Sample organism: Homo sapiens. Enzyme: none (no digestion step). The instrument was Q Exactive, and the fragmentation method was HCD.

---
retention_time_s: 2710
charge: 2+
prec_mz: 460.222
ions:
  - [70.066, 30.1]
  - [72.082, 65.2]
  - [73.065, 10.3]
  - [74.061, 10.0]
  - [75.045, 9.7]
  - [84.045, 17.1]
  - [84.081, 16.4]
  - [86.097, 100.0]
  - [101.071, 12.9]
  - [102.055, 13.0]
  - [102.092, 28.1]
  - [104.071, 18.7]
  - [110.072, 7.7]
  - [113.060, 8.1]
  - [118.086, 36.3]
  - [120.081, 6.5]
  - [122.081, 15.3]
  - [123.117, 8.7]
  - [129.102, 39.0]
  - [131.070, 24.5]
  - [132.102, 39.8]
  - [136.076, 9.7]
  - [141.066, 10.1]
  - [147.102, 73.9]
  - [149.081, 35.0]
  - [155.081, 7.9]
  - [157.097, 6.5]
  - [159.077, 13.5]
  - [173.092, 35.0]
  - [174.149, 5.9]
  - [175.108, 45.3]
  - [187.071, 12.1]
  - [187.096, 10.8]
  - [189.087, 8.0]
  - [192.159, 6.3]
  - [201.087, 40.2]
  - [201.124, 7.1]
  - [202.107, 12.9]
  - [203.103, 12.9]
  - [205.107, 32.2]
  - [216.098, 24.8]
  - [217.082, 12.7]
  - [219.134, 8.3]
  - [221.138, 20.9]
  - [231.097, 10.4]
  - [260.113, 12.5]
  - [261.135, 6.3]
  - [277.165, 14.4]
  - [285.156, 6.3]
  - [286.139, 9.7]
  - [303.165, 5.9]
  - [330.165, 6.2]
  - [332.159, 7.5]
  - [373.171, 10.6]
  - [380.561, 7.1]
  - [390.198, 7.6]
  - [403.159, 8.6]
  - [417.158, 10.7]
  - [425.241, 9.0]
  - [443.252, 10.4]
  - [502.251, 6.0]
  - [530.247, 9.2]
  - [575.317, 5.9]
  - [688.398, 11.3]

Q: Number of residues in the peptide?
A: It contains 9 residues.

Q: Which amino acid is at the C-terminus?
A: Valine, symbol V.

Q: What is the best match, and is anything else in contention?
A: AETDLSQGV
Probability: 99%

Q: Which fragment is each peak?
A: 86.097 [L/I immonium] | 72.082 [V immonium] | 175.108 [y2] | 201.087 [b2] | 118.086 [y1] | 173.092 [a2] | 84.045 [E-H2O immonium] | 102.055 [E immonium] | 101.071 [Q immonium] | 417.158 [b4] | 373.171 [y4-NH3] | 74.061 [T immonium] | 286.139 [y3-NH3] | 530.247 [b5] | 390.198 [y4] | 157.097 [y2-H2O] | 285.156 [y3-H2O] | 330.165 [internal TDL] | 502.251 [a5] | 303.165 [y3]

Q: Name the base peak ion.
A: Peak m/z 86.097 -> L/I immonium: the immonium ion of leucine or isoleucine.

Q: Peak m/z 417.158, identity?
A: m/z 417.158 represents b4, namely the first 4 residues (AETD), charge 1+.

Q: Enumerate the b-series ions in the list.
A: b2, b4 and b5.